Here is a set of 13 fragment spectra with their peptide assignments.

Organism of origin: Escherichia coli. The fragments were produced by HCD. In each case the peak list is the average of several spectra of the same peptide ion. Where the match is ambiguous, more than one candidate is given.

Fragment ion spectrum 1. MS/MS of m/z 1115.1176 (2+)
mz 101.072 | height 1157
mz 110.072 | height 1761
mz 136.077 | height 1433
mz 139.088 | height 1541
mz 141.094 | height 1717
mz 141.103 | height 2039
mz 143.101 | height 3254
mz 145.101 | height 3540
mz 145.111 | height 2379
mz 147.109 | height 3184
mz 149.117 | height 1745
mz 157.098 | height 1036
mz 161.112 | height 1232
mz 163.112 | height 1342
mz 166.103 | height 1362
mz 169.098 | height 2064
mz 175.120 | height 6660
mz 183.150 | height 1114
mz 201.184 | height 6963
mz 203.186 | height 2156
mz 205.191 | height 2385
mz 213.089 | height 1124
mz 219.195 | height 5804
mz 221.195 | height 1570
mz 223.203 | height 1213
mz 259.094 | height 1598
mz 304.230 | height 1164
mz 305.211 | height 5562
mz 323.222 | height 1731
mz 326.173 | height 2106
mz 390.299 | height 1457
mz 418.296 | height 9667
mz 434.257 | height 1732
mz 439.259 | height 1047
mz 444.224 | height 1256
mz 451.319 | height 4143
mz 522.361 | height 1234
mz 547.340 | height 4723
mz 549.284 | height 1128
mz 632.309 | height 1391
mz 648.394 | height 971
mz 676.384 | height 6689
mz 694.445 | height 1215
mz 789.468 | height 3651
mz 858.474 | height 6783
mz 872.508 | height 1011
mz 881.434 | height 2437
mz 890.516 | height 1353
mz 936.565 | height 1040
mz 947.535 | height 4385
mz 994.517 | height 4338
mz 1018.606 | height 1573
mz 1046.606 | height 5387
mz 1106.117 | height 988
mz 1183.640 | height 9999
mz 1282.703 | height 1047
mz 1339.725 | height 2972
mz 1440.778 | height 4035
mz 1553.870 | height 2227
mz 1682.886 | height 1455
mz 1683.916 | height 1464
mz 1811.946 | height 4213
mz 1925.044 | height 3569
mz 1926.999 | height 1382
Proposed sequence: (+304.21)-IEELTGVPIDIISTGPDR (confidence 0.99)
Annotated peaks: y1 +R 175.120 | y4 +GPD 444.224 | y6 +ST 632.309 | y8 +II 858.474 | y11 +PID 1183.640 | y12 +V 1282.703 | y13 +G 1339.725 | y14 +T 1440.778 | y15 +L 1553.870 | y16 +E 1682.886 | y17 +E 1811.946 | b1 +(+304.21)-I 418.296 | b2 +E 547.340 | b3 +E 676.384 | b4 +L 789.468 | b5 +T 890.516 | b6 +G 947.535 | b7 +V 1046.606 | b5-H2O 872.508 | a1 390.299 | a3 648.394 | a7 1018.606 | prec-H2O++ 1106.117 | internal GV 157.098 | internal PD 213.089 | internal EE 259.094 | internal PID 326.173 | internal PIDI 439.259 | intact tag 305.211 | y16 isotope 1683.916

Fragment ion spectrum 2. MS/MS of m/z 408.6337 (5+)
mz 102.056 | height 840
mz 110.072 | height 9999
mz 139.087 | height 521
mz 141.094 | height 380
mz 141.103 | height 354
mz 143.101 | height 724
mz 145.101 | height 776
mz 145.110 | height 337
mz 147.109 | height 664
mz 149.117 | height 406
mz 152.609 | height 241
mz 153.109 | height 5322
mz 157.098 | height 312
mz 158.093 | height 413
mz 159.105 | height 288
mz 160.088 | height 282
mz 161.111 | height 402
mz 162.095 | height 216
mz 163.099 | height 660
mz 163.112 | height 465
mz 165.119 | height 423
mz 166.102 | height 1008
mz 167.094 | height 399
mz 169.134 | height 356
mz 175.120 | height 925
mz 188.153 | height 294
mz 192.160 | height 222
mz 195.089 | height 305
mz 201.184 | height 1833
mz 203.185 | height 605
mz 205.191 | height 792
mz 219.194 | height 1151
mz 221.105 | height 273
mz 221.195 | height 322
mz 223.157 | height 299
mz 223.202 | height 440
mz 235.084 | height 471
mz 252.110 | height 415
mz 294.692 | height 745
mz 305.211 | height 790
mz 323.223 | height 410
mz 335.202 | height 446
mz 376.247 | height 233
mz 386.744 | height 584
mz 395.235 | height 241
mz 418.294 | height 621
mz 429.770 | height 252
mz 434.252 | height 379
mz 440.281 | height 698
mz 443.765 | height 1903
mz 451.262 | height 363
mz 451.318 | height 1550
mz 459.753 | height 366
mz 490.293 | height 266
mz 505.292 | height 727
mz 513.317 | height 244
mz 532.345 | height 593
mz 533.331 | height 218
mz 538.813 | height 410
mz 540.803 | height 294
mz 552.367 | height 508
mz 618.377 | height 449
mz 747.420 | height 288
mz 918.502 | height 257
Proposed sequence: (+304.21)-INHLQGHFAEHK(+304.21) (confidence 0.90)
Annotated peaks: y1 +K(+304.21) 451.318 | y2++ +H 294.692 | b1 +(+304.21)-I 418.294 | b3++ +NH 335.202 | y5-NH3 918.502 | y5-NH3++ 459.753 | imm. E 102.056 | imm. H 110.072 | intact tag 305.211

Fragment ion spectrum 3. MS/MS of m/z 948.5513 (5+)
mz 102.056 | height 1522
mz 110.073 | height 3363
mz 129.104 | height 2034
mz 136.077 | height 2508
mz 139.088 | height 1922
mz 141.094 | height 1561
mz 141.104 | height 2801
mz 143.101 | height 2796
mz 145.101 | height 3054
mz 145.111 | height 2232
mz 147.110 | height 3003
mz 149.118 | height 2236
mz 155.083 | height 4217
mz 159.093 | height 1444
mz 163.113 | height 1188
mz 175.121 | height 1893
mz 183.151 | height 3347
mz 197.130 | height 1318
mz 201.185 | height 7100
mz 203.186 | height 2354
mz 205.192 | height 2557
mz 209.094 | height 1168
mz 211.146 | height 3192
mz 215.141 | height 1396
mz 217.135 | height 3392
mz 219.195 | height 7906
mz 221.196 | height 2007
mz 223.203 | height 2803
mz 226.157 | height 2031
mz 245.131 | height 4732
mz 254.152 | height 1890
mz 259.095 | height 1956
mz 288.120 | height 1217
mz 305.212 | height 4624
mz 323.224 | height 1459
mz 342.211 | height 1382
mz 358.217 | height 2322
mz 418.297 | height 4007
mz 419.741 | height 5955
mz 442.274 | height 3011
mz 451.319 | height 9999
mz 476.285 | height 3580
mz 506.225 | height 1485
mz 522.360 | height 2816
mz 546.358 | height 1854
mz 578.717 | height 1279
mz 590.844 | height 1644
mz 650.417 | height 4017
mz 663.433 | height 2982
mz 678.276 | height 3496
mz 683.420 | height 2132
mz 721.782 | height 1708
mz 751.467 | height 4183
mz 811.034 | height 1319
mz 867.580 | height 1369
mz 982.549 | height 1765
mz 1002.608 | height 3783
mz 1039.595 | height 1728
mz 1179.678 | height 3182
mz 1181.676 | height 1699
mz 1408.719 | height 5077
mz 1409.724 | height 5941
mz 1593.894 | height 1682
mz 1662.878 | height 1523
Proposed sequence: (+304.21)-GLAHPLK(+304.21)PVVLLGSN(+0.98)GLTEGVLAEIEQALEHHELIK(+304.21) (confidence 0.90)
Annotated peaks: y1 +K(+304.21) 451.319 | y14++ 982.549 | y18++ 1181.676 | b3 +(+304.21)-GLA 546.358 | b4 +H 683.420 | b4++ 342.211 | b7++ +PLK(+304.21) 663.433 | b10++ +PVV 811.034 | b11++ +L 867.580 | b11+++ 578.717 | b16+++ 721.782 | y23-NH3++ 1409.724 | internal TEG 288.120 | imm. E 102.056 | imm. H 110.073 | intact tag 305.212

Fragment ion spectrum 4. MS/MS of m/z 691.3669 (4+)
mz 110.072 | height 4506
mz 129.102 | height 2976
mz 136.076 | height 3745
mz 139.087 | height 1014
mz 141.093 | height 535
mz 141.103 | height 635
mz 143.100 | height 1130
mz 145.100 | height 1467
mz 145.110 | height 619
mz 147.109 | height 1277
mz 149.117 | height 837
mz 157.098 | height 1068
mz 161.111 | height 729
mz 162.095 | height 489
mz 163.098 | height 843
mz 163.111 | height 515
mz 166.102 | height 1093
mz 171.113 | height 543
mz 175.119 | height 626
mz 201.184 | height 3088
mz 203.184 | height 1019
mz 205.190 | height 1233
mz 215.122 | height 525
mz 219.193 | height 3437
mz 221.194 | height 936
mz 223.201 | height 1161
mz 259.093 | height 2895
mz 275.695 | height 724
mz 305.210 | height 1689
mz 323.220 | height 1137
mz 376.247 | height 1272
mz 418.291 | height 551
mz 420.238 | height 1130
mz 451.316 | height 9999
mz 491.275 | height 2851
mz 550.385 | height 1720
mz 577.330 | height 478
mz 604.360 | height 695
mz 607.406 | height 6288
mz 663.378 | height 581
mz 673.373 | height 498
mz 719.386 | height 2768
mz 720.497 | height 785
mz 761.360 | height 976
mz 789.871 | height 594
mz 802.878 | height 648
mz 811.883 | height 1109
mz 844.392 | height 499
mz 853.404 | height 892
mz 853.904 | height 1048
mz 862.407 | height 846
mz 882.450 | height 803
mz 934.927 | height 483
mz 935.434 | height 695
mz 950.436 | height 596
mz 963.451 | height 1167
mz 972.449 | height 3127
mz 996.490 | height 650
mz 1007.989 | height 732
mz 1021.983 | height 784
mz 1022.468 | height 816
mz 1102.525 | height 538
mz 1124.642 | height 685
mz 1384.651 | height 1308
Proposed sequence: (+304.21)-ADIDYNTSEAHTTYGVIGVK(+304.21) (confidence 0.99)
Annotated peaks: y1 +K(+304.21) 451.316 | y2 +V 550.385 | y2++ 275.695 | y3 +G 607.406 | y4 +I 720.497 | b1 +(+304.21)-A 376.247 | b2 +D 491.275 | b3 +I 604.360 | b4 +D 719.386 | b5 +Y 882.450 | b6 +N 996.490 | b10 1384.651 | b11++ +H 761.360 | b12++ +T 811.883 | b13++ +T 862.407 | b15++ +YG 972.449 | b16++ +V 1021.983 | b12-H2O++ 802.878 | b13-H2O++ 853.404 | b14-H2O++ 934.927 | b15-H2O++ 963.451 | internal GV-CO 129.102 | internal GV 157.098 | internal IG 171.113 | imm. H 110.072 | imm. Y 136.076 | intact tag 305.210 | b13-H2O++ isotope 853.904 | b14-H2O++ isotope 935.434 | b16++ isotope 1022.468

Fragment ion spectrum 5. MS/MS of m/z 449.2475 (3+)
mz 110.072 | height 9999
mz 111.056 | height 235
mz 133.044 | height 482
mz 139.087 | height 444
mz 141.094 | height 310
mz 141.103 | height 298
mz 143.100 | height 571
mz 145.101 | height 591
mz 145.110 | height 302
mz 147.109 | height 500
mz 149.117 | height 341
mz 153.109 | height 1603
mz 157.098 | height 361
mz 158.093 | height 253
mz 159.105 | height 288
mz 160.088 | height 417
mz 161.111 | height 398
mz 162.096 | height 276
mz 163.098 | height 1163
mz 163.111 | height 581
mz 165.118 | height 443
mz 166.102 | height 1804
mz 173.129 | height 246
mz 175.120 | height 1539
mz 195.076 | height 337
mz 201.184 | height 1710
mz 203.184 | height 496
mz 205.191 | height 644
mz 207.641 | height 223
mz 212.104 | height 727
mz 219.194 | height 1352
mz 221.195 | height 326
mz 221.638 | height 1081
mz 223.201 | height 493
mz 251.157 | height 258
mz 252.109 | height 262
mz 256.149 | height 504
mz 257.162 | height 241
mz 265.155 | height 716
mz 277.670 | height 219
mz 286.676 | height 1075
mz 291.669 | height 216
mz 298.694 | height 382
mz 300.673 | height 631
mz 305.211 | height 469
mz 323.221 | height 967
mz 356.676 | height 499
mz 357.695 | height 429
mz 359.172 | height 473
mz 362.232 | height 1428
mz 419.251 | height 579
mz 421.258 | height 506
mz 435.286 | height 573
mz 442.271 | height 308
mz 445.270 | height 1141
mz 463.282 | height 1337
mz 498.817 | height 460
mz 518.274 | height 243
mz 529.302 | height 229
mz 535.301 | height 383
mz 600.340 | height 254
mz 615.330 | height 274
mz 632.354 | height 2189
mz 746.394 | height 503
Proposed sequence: (+304.21)-GTHNPNFVR (confidence 0.99)
Annotated peaks: y1 +R 175.120 | y3 +FV 421.258 | y4 +N 535.301 | y5 +P 632.354 | y6 +N 746.394 | b1 +(+304.21)-G 362.232 | b2 +T 463.282 | b3 +H 600.340 | b3++ 300.673 | b4++ +N 357.695 | y1-NH3 158.093 | y2-NH3 257.162 | y4-NH3 518.274 | y5-NH3 615.330 | b2-H2O 445.270 | b3-H2O++ 291.669 | a2 435.286 | internal NP 212.104 | internal HN 252.109 | internal PNF 359.172 | imm. H 110.072 | intact tag 305.211

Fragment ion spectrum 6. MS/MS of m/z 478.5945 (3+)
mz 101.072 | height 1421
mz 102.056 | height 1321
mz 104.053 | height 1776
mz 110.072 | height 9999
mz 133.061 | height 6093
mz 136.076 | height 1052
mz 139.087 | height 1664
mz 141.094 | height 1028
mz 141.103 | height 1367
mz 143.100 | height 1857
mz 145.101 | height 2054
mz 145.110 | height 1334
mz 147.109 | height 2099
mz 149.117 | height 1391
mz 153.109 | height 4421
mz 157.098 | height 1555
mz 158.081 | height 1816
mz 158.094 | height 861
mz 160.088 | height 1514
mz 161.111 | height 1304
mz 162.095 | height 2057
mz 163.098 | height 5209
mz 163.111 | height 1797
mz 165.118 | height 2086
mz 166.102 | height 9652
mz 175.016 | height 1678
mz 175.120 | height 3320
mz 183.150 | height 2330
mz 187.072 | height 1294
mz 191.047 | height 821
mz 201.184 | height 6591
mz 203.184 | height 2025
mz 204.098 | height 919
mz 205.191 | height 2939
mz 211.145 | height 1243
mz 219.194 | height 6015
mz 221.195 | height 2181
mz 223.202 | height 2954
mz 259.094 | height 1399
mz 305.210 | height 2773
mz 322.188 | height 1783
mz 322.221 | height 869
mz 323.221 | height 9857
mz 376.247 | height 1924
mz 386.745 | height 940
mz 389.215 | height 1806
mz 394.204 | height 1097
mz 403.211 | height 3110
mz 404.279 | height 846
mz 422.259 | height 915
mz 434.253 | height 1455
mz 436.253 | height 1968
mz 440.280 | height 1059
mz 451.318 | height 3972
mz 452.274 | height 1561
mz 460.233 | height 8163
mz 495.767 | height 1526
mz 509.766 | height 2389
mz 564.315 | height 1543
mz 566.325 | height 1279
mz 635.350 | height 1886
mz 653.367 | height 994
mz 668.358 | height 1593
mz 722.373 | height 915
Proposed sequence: (+304.21)-EFSHNVVLAN (confidence 0.99)
Annotated peaks: y1 +N 133.061 | y2 +A 204.098 | b1 +(+304.21)-E 434.253 | b3 +FS 668.358 | b4++ +H 403.211 | b5++ +N 460.233 | b6++ +V 509.766 | y2-NH3 187.072 | b4-H2O++ 394.204 | imm. E 102.056 | imm. H 110.072 | intact tag 305.210

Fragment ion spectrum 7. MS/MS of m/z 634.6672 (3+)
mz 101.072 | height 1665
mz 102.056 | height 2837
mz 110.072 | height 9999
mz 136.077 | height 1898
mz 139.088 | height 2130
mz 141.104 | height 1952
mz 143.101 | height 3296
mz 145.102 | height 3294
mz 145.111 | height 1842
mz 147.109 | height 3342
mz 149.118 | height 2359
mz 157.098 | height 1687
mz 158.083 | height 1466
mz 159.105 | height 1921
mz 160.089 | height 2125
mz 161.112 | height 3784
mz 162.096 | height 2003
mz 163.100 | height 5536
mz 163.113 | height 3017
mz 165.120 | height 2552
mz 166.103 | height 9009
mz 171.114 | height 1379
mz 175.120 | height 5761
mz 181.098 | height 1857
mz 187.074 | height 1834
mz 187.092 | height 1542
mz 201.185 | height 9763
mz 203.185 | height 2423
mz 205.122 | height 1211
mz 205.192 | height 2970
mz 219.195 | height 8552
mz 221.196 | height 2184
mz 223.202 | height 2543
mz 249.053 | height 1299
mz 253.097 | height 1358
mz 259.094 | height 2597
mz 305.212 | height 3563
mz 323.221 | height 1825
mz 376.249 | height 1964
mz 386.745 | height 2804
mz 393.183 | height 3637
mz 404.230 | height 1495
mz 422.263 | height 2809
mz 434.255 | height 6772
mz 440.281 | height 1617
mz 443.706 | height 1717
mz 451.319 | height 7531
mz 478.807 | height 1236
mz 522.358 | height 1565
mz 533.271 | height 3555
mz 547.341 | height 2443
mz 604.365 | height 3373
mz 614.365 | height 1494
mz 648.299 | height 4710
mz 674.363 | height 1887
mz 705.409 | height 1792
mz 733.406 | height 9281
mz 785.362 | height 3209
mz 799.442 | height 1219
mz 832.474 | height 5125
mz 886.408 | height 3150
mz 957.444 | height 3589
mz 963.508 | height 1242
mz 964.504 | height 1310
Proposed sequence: (+304.21)-EIGEVLATHDETQR (confidence 0.99)
Annotated peaks: y1 +R 175.120 | y3 +TQ 404.230 | y4 +E 533.271 | y5 +D 648.299 | y6 +H 785.362 | y6++ 393.183 | y7 +T 886.408 | y7++ 443.706 | y8 +A 957.444 | b1 +(+304.21)-E 434.255 | b2 +I 547.341 | b3 +G 604.365 | b4 +E 733.406 | b5 +V 832.474 | a4 705.409 | imm. Q 101.072 | imm. E 102.056 | imm. H 110.072 | intact tag 305.212

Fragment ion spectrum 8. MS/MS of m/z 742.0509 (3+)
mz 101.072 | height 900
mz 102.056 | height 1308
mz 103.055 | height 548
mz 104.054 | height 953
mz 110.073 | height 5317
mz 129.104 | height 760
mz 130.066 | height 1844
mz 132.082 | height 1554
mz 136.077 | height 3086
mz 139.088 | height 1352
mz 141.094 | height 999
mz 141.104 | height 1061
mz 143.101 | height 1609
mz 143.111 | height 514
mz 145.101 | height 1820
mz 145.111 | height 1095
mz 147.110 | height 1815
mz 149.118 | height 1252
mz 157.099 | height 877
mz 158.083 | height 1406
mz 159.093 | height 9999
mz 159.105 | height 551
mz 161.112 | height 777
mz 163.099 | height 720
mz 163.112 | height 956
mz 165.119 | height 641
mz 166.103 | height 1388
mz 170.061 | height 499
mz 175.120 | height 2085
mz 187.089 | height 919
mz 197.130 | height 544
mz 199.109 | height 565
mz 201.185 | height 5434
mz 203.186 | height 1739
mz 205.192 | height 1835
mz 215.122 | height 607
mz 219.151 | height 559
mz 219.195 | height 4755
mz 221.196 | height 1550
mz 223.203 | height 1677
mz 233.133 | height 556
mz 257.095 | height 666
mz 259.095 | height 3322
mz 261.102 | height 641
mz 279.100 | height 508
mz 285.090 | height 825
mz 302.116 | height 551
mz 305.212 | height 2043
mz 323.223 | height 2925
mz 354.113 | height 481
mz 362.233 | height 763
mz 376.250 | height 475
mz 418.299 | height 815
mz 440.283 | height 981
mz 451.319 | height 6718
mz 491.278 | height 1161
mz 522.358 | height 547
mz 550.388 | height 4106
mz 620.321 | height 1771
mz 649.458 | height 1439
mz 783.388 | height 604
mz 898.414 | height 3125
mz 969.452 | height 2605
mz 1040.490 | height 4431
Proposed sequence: (+304.21)-GEEYDAAWN(+0.98)SFVVK(+304.21) (confidence 0.99)
Annotated peaks: y1 +K(+304.21) 451.319 | y2 +V 550.388 | y3 +V 649.458 | b1 +(+304.21)-G 362.233 | b2 +E 491.278 | b3 +E 620.321 | b4 +Y 783.388 | b5 +D 898.414 | b6 +A 969.452 | b7 +A 1040.490 | imm. E 102.056 | imm. Y 136.077 | imm. W 159.093 | intact tag 305.212

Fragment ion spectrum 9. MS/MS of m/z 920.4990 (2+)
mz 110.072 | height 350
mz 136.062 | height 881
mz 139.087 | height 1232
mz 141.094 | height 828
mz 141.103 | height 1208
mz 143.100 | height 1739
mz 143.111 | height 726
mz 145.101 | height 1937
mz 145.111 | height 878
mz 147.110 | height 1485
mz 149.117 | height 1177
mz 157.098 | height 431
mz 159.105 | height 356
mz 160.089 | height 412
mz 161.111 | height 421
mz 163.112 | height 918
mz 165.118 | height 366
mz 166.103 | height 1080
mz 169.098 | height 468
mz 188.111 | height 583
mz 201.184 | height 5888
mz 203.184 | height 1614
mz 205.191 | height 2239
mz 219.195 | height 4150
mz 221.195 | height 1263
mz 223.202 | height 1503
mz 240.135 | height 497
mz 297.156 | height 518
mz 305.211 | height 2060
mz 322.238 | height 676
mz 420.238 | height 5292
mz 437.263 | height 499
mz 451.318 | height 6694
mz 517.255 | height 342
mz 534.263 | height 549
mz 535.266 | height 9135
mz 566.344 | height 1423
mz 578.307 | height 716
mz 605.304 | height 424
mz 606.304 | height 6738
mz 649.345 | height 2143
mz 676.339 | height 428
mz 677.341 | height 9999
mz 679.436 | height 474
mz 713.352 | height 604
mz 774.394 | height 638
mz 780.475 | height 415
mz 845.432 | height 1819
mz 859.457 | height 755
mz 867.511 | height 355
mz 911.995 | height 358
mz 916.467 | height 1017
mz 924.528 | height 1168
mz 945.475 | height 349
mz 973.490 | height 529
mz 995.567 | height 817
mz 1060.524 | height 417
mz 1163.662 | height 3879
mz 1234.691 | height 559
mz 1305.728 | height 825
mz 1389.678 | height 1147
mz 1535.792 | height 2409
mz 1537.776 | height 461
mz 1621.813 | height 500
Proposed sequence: (+304.21)-DDAAPAAGSTLDK(+304.21) (confidence 0.99)
Annotated peaks: y1 +K(+304.21) 451.318 | y2 +D 566.344 | y3 +L 679.436 | y4 +T 780.475 | y5 +S 867.511 | y6 +G 924.528 | y7 +A 995.567 | y9 +PA 1163.662 | y10 +A 1234.691 | y11 +A 1305.728 | b1 +(+304.21)-D 420.238 | b2 +D 535.266 | b3 +A 606.304 | b4 +A 677.341 | b5 +P 774.394 | b6 +A 845.432 | b7 +A 916.467 | b8 +G 973.490 | b9 +S 1060.524 | b12 +TLD 1389.678 | b2-H2O 517.255 | a3 578.307 | a4 649.345 | internal AP-CO 141.103 | internal AP 169.098 | internal AAP 240.135 | internal PAAG 297.156 | intact tag 305.211

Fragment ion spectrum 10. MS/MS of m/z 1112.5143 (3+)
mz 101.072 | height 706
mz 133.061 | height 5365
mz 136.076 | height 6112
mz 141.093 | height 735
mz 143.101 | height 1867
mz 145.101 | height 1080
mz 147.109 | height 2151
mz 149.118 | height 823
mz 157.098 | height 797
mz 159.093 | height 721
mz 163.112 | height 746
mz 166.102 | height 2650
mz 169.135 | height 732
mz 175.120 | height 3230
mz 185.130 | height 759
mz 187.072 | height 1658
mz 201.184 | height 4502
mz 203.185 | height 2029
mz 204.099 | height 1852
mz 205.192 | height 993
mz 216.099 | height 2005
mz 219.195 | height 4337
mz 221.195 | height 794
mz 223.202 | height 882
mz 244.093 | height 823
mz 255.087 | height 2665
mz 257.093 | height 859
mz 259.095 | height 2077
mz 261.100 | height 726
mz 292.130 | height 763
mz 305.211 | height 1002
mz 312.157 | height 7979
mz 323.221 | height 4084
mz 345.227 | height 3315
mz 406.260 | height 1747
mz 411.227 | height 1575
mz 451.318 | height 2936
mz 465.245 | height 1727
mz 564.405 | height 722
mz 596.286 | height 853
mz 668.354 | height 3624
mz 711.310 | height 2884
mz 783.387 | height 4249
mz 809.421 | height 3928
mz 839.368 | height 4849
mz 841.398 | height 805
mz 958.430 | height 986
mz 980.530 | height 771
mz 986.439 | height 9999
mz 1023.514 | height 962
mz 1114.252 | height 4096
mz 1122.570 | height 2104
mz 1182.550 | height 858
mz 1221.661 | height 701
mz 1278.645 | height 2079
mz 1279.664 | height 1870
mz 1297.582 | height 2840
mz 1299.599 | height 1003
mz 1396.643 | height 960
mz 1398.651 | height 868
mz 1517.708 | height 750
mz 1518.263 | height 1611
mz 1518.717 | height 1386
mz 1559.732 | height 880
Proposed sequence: (+304.21)-C(+57.02)MDQFPVDVYQGGAGTSVNMNTNEVLAN (confidence 0.90)
Annotated peaks: y1 +N 133.061 | y2 +A 204.099 | b1 +(+304.21)-C(+57.02) 465.245 | b2 +M 596.286 | b3 +D 711.310 | b4 +Q 839.368 | b5 +F 986.439 | b7 +PV 1182.550 | b8 +D 1297.582 | b9 +V 1396.643 | b10 +Y 1559.732 | y2-NH3 187.072 | y15-NH3 1517.708 | internal PVD 312.157 | internal PVDV 411.227 | imm. Q 101.072 | imm. Y 136.076 | intact tag 305.211

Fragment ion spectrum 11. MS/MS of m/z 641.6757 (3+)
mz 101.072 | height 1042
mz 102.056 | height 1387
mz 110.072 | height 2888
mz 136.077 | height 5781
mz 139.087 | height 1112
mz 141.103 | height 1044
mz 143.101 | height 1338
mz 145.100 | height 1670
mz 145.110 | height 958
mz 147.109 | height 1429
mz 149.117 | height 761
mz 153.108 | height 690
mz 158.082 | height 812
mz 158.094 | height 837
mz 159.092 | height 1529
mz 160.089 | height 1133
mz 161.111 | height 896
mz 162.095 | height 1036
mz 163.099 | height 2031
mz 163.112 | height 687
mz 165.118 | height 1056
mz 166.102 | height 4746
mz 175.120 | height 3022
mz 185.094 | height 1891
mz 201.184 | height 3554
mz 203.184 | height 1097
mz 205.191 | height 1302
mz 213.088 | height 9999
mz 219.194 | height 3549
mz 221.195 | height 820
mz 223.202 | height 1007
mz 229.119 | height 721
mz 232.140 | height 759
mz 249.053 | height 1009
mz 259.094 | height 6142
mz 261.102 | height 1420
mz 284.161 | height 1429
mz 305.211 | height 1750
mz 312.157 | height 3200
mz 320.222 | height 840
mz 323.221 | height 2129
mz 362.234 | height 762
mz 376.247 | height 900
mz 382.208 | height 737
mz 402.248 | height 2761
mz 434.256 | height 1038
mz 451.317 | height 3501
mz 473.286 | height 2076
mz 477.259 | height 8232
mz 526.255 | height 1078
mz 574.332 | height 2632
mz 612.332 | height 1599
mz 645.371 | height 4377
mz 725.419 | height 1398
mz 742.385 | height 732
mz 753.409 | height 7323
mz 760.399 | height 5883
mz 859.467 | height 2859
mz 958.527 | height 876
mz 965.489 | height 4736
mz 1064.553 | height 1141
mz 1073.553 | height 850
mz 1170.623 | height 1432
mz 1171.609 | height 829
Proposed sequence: (+304.21)-GDYLPDVVDATAGLGR (confidence 0.99)
Annotated peaks: y1 +R 175.120 | y2 +G 232.140 | y4 +GL 402.248 | y5 +A 473.286 | y6 +T 574.332 | y7 +A 645.371 | y8 +D 760.399 | y9 +V 859.467 | y10 +V 958.527 | y11 +D 1073.553 | y12 +P 1170.623 | b1 +(+304.21)-G 362.234 | b2 +D 477.259 | b4 +YL 753.409 | b6 +PD 965.489 | b7 +V 1064.553 | y1-NH3 158.094 | y8-H2O 742.385 | a3 612.332 | a4 725.419 | internal PD-CO 185.094 | internal PD 213.088 | internal PDV 312.157 | internal PDVVD 526.255 | imm. Y 136.077 | intact tag 305.211 | y12 isotope 1171.609

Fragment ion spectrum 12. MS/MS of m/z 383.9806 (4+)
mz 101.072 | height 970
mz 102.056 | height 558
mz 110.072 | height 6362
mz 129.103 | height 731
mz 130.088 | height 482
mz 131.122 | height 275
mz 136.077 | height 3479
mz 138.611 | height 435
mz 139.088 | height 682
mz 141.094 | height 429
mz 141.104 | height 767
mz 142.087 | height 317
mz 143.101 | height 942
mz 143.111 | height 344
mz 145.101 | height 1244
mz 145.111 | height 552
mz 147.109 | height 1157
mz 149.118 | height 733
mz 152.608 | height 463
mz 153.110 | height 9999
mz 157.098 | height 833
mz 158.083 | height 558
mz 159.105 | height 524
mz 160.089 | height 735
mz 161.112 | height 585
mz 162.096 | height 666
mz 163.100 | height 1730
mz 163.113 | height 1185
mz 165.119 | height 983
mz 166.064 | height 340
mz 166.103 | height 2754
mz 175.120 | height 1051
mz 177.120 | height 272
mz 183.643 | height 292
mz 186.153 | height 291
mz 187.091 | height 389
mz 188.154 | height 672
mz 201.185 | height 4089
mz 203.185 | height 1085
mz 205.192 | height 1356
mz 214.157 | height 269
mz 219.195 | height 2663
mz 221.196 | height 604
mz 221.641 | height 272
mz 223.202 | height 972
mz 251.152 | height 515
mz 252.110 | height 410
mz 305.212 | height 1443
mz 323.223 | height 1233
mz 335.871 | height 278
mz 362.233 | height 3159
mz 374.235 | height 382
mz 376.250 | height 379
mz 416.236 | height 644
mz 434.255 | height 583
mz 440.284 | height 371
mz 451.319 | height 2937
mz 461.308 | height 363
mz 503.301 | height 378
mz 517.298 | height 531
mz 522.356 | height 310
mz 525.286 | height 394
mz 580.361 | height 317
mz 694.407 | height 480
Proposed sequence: (+304.21)-GVQLHNEK(+304.21) (confidence 0.99)
Annotated peaks: y1 +K(+304.21) 451.319 | y2 +E 580.361 | y3 +N 694.407 | y4++ +H 416.236 | b1 +(+304.21)-G 362.233 | b2 +V 461.308 | imm. Q 101.072 | imm. E 102.056 | imm. H 110.072 | intact tag 305.212

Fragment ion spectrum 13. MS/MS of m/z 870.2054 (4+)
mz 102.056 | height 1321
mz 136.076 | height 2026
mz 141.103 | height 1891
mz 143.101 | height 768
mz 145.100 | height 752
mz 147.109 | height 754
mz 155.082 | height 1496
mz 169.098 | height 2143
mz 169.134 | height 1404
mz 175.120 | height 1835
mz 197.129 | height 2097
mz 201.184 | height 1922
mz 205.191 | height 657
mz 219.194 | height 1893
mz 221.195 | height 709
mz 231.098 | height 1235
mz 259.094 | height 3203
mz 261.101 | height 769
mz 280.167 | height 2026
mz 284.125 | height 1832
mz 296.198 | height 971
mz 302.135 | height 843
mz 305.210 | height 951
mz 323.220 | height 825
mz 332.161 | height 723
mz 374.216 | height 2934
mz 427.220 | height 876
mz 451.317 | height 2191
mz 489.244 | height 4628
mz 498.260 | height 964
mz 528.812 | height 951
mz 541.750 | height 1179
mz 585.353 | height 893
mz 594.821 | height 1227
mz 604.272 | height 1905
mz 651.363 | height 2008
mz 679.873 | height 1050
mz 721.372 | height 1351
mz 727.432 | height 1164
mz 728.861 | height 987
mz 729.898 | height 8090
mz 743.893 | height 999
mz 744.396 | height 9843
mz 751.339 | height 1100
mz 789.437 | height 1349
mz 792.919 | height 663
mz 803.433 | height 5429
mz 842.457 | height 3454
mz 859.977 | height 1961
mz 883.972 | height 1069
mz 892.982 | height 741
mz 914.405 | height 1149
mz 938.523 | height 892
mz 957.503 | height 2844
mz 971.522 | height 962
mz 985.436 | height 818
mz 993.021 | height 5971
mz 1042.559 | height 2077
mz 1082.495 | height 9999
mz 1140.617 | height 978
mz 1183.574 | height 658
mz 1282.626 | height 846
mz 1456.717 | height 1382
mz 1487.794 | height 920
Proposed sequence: (+304.21)-AARPDIQISSDFIVGFPGETTEDFEK(+304.21) (confidence 0.90)
Annotated peaks: y1 +K(+304.21) 451.317 | y3 +FE 727.432 | y4 +D 842.457 | y10 1456.717 | y10++ 728.861 | b7++ 528.812 | b8++ +I 585.353 | b11++ +SSD 729.898 | b12++ +F 803.433 | b13++ +I 859.977 | internal PGE 284.125 | imm. E 102.056 | intact tag 305.210